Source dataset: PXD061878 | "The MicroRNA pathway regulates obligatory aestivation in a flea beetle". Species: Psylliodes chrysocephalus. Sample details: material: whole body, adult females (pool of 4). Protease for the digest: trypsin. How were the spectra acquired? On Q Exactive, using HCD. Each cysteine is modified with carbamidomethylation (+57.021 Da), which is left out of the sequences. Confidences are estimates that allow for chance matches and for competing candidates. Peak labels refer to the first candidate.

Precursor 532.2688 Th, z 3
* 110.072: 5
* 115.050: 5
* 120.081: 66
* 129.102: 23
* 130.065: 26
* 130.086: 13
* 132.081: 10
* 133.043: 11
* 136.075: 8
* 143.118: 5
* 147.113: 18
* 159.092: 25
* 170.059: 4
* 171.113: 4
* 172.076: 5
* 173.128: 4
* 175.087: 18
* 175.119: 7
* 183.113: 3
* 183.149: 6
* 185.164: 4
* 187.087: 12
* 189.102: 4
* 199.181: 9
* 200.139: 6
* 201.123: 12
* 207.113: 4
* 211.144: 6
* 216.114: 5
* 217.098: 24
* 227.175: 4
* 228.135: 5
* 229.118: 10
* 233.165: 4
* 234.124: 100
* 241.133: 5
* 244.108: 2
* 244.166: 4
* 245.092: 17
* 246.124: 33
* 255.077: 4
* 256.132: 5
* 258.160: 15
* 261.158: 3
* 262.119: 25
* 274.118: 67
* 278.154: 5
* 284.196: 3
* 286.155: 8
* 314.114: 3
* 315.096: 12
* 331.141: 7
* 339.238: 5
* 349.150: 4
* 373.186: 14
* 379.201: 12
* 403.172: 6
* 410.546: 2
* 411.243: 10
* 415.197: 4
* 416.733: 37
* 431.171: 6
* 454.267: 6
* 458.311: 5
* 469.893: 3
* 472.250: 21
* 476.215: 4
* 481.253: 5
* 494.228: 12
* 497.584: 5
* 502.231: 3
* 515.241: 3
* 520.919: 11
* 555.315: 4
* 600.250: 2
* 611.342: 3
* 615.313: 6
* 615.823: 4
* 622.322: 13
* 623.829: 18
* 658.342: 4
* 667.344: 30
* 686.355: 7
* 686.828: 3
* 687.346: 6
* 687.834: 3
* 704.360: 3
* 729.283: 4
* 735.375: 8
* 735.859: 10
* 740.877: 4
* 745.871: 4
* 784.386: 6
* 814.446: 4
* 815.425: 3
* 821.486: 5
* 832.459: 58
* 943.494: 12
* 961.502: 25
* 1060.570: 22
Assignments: 147.113 y1, 278.154 y2, 379.201 y3, 494.228 y4, 622.322 y5, 832.459 y7, 416.733 y7 2+, 961.502 y8, 481.253 y8 2+, 1060.570 y9, 623.829 y10 2+, 667.344 y11 2+, 740.877 y12 2+, 262.119 b2, 349.150 b3, 129.102 y1-H2O, 130.086 y1-NH3, 476.215 y4-H2O, 814.446 y7-H2O, 943.494 y8-H2O, 472.250 y8-H2O 2+, 615.313 y10-NH3 2+, 658.342 y11-H2O 2+, 244.108 b2-H2O, 245.092 b2-NH3, 331.141 b3-H2O, 234.124 a2, 183.149 PL-CO internal, 201.123 VE-CO internal, 211.144 PL internal, 229.118 VE internal, 246.124 SW-CO internal, 258.160 WV-CO internal, 274.118 SW internal, 286.155 WV internal, 339.238 PLK internal, 373.186 SWV internal, 415.197 WVE internal, 454.267 PLKD internal, 502.231 SWVE internal, 555.315 PLKDT internal, 686.355 PLKDTM internal, 120.081 imm(F), 159.092 imm(W)
Putative peptide: NFSWVEPLKDTMK
Match confidence: confident
Formula: C73H111N17O21S
Calculated mass: 1593.7861 Da
Precursor error: -1.0 ppm
Explained intensity: 69%
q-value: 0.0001
Protein match: Fatty acid synthase (PSYICH_LOCUS15116, A0A9P0DBQ1)
Protein's organism: Psylliodes chrysocephalus
Observed mass: 1593.785 Da
Order taken from the database: P7-L8